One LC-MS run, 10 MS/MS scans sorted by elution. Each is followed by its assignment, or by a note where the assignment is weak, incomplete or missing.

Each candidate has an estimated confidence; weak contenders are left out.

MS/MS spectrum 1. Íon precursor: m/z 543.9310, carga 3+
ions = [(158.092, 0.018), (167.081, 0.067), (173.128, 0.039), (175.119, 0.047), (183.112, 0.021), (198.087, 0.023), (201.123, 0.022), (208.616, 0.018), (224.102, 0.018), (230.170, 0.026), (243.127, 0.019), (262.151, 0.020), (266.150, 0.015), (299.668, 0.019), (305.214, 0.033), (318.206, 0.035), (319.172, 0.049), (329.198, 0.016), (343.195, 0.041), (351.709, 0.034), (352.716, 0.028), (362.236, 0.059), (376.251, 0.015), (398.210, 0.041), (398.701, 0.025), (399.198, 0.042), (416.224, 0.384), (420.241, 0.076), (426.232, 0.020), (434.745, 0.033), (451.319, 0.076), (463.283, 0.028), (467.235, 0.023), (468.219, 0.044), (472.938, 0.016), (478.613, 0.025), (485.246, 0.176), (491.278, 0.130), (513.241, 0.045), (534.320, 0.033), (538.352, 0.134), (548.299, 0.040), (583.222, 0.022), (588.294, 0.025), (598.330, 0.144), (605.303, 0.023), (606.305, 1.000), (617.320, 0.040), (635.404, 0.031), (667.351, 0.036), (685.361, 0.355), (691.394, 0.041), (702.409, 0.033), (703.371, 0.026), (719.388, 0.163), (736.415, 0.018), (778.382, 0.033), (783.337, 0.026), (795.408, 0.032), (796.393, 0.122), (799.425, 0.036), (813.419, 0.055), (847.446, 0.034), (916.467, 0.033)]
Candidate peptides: {"[TMTpro]-GEDLQSIS[Phospho]PGSR": 0.99}
Modified residues: a TMTpro tag on the N-terminus and phosphorylation on S8; Elemental formula: C58[13C]7H110N17[15N]2O27P; Mass error: -1.2 ppm; Intensity explained: 70%; Measured neutral mass: 1628.771 Da
Annotation: {"b3": 606.305, "y4": 416.224, "y7-H3PO4": 685.361, "y5-H3PO4": 485.246, "b4": 719.388, "y6-H3PO4": 598.330, "b2": 491.278, "b1": 362.236, "y8-H3PO4": 813.419, "y3": 319.172, "y1": 175.119, "y4-NH3": 399.198, "a4": 691.394, "y4-H2O": 398.210, "internal SI-CO": 173.128, "b5": 847.446, "cleaved tag": 305.214, "b6-H2O": 916.467, "a2": 463.283, "y7": 783.337, "b3-H2O": 588.294, "internal SI": 201.123, "y5": 583.222, "internal SI-H2O": 183.112, "y2": 262.151, "y5-H3PO4 2+": 243.127, "y6-H3PO4 2+": 299.668, "y1-NH3": 158.092, "y4 2+": 208.616}

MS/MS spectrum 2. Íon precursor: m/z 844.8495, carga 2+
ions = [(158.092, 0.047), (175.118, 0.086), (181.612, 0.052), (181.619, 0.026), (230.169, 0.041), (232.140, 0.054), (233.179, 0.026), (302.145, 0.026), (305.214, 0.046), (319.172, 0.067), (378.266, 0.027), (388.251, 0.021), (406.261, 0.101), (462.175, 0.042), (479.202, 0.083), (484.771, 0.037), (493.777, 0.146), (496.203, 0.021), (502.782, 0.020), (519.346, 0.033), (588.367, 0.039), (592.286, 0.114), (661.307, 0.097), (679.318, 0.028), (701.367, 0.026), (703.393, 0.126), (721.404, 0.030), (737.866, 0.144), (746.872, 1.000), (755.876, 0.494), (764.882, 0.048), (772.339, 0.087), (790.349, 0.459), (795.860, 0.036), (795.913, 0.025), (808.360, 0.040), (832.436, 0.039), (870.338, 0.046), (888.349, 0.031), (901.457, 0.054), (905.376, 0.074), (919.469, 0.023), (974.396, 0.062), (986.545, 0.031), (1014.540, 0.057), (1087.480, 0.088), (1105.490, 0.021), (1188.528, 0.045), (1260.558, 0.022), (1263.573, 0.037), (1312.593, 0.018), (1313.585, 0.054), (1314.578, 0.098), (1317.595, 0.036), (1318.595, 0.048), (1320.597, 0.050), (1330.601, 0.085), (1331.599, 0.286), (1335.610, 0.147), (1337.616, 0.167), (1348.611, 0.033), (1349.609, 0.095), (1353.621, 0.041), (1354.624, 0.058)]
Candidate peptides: {"[TMTpro]-TLS[Phospho]DES[Phospho]LC[Carbamidomethyl]SGR": 0.95}
Modified residues: a TMTpro tag on the N-terminus, phosphorylation on S3, phosphorylation on S6 and carbamidomethylation on C8; Elemental formula: C55[13C]7H108N16[15N]2O30P2S; Mass error: -0.3 ppm; Intensity explained: 28%; Measured neutral mass: 1687.684 Da
Annotation: {"y7-H3PO4": 790.349, "b4-H3PO4": 703.393, "y5": 592.286, "b1": 406.261, "y6-H3PO4": 661.307, "y1": 175.118, "y4": 479.202, "y8-H3PO4": 905.376, "y3": 319.172, "y2": 232.140, "y1-NH3": 158.092, "cleaved tag": 305.214, "y4-NH3": 462.175, "b5-H3PO4": 832.436, "b3-H3PO4": 588.367, "precursor-H3PO4 2+": 795.860, "b2": 519.346, "a1": 378.266, "y3-NH3": 302.145}

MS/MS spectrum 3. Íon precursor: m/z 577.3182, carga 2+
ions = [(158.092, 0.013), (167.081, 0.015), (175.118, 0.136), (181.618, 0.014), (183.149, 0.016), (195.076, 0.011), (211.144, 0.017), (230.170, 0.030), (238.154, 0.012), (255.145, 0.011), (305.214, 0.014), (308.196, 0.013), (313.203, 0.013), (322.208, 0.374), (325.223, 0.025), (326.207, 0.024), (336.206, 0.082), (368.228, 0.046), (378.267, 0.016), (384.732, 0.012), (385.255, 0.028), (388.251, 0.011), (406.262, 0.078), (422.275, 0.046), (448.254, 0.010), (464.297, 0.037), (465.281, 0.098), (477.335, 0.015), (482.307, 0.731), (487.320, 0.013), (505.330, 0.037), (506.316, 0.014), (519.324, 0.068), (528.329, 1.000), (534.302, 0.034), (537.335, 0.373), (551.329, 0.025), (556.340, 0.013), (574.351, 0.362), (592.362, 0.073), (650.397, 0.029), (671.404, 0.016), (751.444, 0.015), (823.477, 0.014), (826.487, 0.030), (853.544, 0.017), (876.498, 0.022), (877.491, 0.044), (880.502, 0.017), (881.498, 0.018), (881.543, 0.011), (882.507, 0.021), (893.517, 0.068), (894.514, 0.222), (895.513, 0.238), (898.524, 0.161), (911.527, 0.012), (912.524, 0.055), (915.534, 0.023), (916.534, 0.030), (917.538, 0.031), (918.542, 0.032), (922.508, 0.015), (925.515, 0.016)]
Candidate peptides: {"[TMTpro]-TVS[Phospho]PPIR": 0.98}
Modified residues: a TMTpro tag on the N-terminus and phosphorylation on S3; Elemental formula: C42[13C]7H86N11[15N]2O16P; Mass error: -0.9 ppm; Intensity explained: 54%; Measured neutral mass: 1152.622 Da
Annotation: {"precursor-H3PO4 2+": 528.329, "y4": 482.307, "b3-H3PO4": 574.351, "y1": 175.118, "y4-NH3": 465.281, "b1": 406.262, "y3-NH3": 368.228, "b2": 505.330, "y4-H2O": 464.297, "y6-H3PO4": 650.397, "y3": 385.255, "y5-H3PO4": 551.329, "internal PI": 211.144, "b4-H3PO4": 671.404, "a1": 378.267, "internal PI-CO": 183.149, "a2": 477.335, "cleaved tag": 305.214, "internal PPI": 308.196, "y1-NH3": 158.092, "b2-H2O": 487.320, "b6-H3PO4": 881.543}

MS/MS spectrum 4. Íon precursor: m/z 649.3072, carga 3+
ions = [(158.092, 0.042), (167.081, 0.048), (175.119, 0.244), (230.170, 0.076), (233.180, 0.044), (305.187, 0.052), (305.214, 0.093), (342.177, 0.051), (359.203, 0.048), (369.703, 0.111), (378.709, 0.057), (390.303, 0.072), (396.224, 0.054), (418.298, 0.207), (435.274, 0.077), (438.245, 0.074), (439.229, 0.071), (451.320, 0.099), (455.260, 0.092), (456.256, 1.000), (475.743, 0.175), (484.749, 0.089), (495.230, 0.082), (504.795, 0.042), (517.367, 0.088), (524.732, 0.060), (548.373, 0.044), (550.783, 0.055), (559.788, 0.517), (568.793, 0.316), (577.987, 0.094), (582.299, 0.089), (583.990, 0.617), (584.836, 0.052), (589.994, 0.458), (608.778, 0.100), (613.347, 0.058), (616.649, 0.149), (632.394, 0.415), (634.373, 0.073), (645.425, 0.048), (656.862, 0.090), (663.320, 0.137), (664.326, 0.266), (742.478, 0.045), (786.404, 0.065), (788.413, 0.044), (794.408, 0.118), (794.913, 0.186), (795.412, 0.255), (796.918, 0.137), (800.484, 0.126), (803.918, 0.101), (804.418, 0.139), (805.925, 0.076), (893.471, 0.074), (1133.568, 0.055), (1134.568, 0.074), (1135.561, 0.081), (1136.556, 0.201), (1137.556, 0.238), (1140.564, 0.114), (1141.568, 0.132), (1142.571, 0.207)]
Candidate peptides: {"[TMTpro]-LVDVS[Phospho]PDRGS[Phospho]PPSR": 0.99}
Modified residues: a TMTpro tag on the N-terminus, phosphorylation on S5 and phosphorylation on S10; Elemental formula: C70[13C]7H131N21[15N]2O31P2; Mass error: -1.8 ppm; Intensity explained: 36%; Measured neutral mass: 1944.900 Da
Annotation: {"y4": 456.256, "b3": 632.394, "y1": 175.119, "b1": 418.298, "y9-H3PO4 2+": 475.743, "precursor-H3PO4 3+": 616.649, "b5-H3PO4": 800.484, "y7-H3PO4 2+": 369.703, "y11-H3PO4 2+": 608.778, "cleaved tag": 305.214, "y6-H3PO4": 582.299, "b2": 517.367, "y4-H2O": 438.245, "a1": 390.303, "y4-NH3": 439.229, "y9 2+": 524.732, "b9-H3PO4 2+": 613.347, "b8-H3PO4 2+": 584.836, "y3-NH3": 342.177, "y3": 359.203, "y1-NH3": 158.092}

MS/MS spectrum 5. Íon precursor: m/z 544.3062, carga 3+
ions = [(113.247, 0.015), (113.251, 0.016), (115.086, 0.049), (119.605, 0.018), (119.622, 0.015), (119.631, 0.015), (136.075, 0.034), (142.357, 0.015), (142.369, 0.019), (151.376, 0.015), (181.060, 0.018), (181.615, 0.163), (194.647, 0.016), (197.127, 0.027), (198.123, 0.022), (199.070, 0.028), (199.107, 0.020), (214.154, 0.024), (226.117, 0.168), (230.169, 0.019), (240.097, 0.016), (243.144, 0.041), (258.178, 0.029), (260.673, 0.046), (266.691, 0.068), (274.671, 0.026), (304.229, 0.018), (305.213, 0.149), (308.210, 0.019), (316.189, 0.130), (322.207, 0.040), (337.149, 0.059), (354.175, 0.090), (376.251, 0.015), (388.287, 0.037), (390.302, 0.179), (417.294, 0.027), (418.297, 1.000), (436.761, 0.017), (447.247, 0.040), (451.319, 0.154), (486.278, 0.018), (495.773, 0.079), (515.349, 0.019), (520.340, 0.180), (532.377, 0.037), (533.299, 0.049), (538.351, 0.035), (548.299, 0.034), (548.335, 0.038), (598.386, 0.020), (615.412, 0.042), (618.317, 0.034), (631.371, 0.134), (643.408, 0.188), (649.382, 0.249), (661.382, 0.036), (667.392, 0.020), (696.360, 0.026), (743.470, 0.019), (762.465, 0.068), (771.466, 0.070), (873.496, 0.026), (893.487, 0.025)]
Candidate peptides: {"[TMTpro]-IPQQLES[Phospho]K[TMTpro]": 0.99}
Modified residues: a TMTpro tag on the N-terminus, phosphorylation on S7 and a TMTpro tag on K8; Elemental formula: C57[13C]14H122N13[15N]4O23P; Mass error: -1.3 ppm; Intensity explained: 61%; Measured neutral mass: 1629.897 Da
Annotation: {"b1": 418.297, "y3-H3PO4": 649.382, "b3": 643.408, "y2-H3PO4": 520.340, "a1": 390.302, "internal PQ": 226.117, "y1": 451.319, "cleaved tag": 305.213, "internal PQQ": 354.175, "b4": 771.466, "y4-H3PO4": 762.465, "y2-H3PO4 2+": 260.673, "a3": 615.412, "y2": 618.317, "internal PQ-CO": 198.123, "a4": 743.470, "b2": 515.349}

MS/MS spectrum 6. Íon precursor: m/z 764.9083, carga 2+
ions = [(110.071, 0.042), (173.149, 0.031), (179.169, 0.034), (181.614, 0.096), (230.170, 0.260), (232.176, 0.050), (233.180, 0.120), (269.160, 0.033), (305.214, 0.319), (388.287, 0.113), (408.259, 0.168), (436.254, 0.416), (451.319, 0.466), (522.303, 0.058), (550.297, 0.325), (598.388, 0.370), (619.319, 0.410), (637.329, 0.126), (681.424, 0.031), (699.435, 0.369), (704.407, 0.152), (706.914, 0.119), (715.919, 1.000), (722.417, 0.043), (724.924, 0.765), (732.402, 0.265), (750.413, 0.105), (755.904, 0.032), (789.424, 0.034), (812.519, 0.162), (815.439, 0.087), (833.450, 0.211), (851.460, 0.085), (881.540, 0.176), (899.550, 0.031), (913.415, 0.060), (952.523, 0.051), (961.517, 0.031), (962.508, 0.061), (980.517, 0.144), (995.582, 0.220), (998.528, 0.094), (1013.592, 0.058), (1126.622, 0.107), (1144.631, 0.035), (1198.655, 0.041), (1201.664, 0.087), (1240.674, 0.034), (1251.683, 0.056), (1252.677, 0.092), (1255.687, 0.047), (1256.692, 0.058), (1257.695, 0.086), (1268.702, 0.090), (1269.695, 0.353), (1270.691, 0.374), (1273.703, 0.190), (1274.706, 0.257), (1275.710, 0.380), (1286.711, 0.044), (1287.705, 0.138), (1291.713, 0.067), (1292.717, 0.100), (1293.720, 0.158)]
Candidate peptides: {"[TMTpro]-MNS[Phospho]LTFK[TMTpro]": 0.99}
Modified residues: a TMTpro tag on the N-terminus, phosphorylation on S3 and a TMTpro tag on K7; Elemental formula: C53[13C]14H112N11[15N]4O20PS; Mass error: +0.2 ppm; Intensity explained: 49%; Measured neutral mass: 1527.802 Da
Annotation: {"precursor-H3PO4 2+": 715.919, "y1": 451.319, "b1": 436.254, "b3-H3PO4": 619.319, "y2": 598.388, "y3": 699.435, "b2": 550.297, "cleaved tag": 305.214, "b4-H3PO4": 732.402, "y6-H3PO4": 995.582, "b5-H3PO4": 833.450, "y5-H3PO4": 881.540, "a1": 408.259, "y4": 812.519, "b6-H3PO4": 980.517, "b5-H2O": 913.415, "a2": 522.303, "precursor-H2O 2+": 755.904, "y3-H2O": 681.424}

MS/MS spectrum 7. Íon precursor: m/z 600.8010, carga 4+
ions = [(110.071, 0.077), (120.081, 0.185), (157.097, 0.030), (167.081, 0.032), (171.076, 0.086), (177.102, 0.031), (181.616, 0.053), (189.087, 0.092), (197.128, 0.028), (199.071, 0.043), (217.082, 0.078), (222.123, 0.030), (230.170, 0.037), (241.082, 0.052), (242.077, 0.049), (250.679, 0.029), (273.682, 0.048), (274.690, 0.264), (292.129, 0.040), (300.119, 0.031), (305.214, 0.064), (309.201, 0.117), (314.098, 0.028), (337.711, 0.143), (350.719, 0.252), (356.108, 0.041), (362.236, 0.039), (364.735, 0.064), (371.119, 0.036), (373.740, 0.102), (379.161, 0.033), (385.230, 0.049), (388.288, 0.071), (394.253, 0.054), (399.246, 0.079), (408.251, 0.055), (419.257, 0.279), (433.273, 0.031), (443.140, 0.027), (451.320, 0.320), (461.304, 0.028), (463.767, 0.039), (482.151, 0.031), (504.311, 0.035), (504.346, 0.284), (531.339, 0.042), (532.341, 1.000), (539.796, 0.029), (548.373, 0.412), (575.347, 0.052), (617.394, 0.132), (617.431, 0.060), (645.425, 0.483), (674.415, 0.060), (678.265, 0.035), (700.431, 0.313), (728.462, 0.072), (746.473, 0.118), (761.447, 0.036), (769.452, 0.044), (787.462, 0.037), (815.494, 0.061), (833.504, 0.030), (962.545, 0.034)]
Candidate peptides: {"[TMTpro]-GGLLTSEEDSGFSTS[Phospho]PK[TMTpro]": 0.98}
Modified residues: a TMTpro tag on the N-terminus, phosphorylation on S15 and a TMTpro tag on K17; Elemental formula: C88[13C]14H165N20[15N]4O39P; Mass error: -0.2 ppm; Intensity explained: 65%; Measured neutral mass: 2399.175 Da
Annotation: {"b3": 532.341, "b4": 645.425, "y2": 548.373, "y1": 451.320, "a3": 504.346, "b2": 419.257, "y2 2+": 274.690, "immonium F": 120.081, "y3-H3PO4": 617.394, "b5": 746.473, "y3-H3PO4 2+": 309.201, "internal TS": 189.087, "internal TS-H2O": 171.076, "internal SE": 217.082, "b5-H2O": 728.462, "cleaved tag": 305.214, "b6-H2O": 815.494, "a4": 617.431, "internal SE-H2O": 199.071, "internal SGF": 292.129, "b1": 362.236, "b7": 962.545, "internal SGFS": 379.161, "b6": 833.504}

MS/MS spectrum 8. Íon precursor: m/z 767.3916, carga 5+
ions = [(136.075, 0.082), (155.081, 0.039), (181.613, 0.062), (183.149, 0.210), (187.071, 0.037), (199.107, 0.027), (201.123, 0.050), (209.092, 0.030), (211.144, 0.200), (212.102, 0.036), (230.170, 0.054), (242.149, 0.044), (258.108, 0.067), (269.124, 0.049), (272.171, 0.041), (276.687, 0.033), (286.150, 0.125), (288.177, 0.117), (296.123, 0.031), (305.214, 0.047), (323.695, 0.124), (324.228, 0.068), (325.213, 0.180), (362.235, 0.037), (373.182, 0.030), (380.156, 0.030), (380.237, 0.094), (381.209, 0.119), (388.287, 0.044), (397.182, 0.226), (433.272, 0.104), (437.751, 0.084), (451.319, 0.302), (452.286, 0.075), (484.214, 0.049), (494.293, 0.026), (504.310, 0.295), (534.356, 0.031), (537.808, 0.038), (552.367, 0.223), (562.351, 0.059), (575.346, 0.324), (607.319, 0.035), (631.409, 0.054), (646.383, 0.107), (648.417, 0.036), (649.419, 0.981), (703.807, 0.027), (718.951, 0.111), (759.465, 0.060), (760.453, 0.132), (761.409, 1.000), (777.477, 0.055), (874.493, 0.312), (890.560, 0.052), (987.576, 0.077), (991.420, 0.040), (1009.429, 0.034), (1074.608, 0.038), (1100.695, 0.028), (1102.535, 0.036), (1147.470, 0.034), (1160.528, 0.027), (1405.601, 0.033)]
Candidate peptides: {"[TMTpro]-GAAAADLLSSS[Phospho]PESQHGGTQSPGGGQPLLQPTK[TMTpro]": 0.35, "[TMTpro]-GAAAADLLSSSPESQHGGTQS[Phospho]PGGGQPLLQPTK[TMTpro]": 0.35, "[TMTpro]-GAAAADLLSS[Phospho]SPESQHGGTQSPGGGQPLLQPTK[TMTpro]": 0.10, "[TMTpro]-GAAAADLLSSSPES[Phospho]QHGGTQSPGGGQPLLQPTK[TMTpro]": 0.05}
The doubt is over which residue is modified.
Measured neutral mass: 3831.922 Da
Annotation for the first candidate: {"b6": 761.409, "y3": 649.419, "b4": 575.346, "b7": 874.493, "y1": 451.319, "b3": 504.310, "internal PGGGQ": 397.182, "y2": 552.367, "internal PL-CO": 183.149, "internal PL": 211.144, "y3 2+": 325.213, "y4-NH3": 760.453, "b5": 646.383, "b2": 433.272, "y4-H2O 2+": 380.237, "b8": 987.576, "internal QPLL": 452.286, "internal PLL": 324.228, "internal AAD": 258.108, "y4-H2O": 759.465, "y4": 777.477, "y3-H2O": 631.409, "y5": 890.560, "internal LS": 201.123, "internal PGGG": 269.124, "cleaved tag": 305.214, "internal LQ": 242.149, "internal PG": 155.081, "b9": 1074.608, "internal AD": 187.071, "b1": 362.235, "internal PGG": 212.102, "y2 2+": 276.687, "y2-H2O": 534.356, "y7": 1100.695, "b21-NH3 2+": 1160.528, "internal PT": 199.107}

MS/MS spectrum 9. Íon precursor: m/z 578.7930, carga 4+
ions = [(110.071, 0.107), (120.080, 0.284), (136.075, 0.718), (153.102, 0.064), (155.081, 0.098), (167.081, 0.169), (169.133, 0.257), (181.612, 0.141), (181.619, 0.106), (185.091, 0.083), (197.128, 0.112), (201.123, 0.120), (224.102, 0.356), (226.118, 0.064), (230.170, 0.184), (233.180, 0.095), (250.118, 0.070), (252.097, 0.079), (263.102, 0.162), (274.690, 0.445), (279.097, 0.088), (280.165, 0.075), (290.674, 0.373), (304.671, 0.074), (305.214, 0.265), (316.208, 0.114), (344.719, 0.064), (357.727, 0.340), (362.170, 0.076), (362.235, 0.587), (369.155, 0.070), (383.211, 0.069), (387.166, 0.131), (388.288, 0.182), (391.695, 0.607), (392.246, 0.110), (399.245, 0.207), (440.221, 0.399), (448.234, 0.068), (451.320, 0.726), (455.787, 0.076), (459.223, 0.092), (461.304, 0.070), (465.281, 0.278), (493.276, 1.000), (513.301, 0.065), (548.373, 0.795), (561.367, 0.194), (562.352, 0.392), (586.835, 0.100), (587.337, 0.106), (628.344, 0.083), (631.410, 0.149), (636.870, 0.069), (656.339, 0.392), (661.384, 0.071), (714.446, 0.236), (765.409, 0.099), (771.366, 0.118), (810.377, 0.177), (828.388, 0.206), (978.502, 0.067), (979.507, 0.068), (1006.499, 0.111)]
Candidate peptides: {"[TMTpro]-GMYDGPVYEVPAT[Phospho]PK[TMTpro]": 0.98}
Modified residues: a TMTpro tag on the N-terminus, phosphorylation on T13 and a TMTpro tag on K15; Elemental formula: C90[13C]14H161N18[15N]4O32PS; Mass error: -1.2 ppm; Intensity explained: 50%; Measured neutral mass: 2311.143 Da
Annotation: {"b2": 493.276, "y2": 548.373, "y1": 451.320, "immonium Y": 136.075, "b1": 362.235, "y2 2+": 274.690, "b3": 656.339, "a2": 465.281, "cleaved tag": 305.214, "internal PV-CO": 169.133, "b5": 828.388, "b5-H2O": 810.377, "y3-H3PO4": 631.410, "b4": 771.366, "y3-H3PO4 2+": 316.208, "internal PV": 197.128, "b7-H2O": 1006.499, "internal GP": 155.081, "internal YD": 279.097, "a3": 628.344}

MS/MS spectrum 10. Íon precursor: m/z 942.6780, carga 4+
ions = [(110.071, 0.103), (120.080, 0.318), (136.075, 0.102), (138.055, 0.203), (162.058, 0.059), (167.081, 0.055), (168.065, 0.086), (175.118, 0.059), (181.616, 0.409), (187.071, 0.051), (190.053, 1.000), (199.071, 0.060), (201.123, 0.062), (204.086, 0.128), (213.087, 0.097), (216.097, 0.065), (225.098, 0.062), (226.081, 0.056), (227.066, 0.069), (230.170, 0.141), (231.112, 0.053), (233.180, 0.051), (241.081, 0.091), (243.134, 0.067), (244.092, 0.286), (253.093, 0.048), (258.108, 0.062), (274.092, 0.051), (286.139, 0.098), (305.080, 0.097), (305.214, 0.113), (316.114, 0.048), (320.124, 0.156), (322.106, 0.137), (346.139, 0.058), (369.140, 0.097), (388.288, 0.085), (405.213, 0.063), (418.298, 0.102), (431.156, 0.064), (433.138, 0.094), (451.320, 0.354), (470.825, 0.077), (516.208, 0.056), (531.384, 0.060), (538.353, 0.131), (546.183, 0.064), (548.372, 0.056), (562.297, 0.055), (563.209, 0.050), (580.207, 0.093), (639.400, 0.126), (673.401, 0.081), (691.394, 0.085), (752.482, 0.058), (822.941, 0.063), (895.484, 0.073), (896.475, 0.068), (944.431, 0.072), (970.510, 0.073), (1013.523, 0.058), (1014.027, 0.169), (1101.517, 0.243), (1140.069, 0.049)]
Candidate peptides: {"[Acetyl]-M[Oxidation]DQFGDILEGEVDHSFFDS[Phospho]DFEEGK[TMTpro]K[TMTpro]": 0.85}
Modified residues: acetylation on the N-terminus, oxidation on M1, phosphorylation on S19, a TMTpro tag on K25 and a TMTpro tag on K26; Elemental formula: C151[13C]14H242N33[15N]4O59PS; Mass error: -1.4 ppm; Intensity explained: 43%; Measured neutral mass: 3766.683 Da
Annotation: {"b1": 190.053, "y1": 451.320, "immonium F": 120.080, "internal FGD": 320.124, "cleaved tag": 305.214, "immonium H": 110.071, "internal GDI": 286.139, "b2": 305.080, "b3-CH4SO": 369.140, "b3": 433.138, "b4": 580.207, "b2-CH4SO": 241.081, "y6 2+": 673.401, "y3 2+": 470.825, "y10-H3PO4 2+": 896.475, "y9-H3PO4 2+": 822.941, "a1": 162.058, "y12-H3PO4 2+": 1013.523, "b4-CH4SO": 516.208, "internal EGE": 316.114}

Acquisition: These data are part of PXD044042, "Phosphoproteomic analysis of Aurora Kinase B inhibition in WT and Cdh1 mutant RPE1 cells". Source species: Homo sapiens. Protein cleavage by trypsin. Run on Orbitrap Eclipse, fragmented with HCD.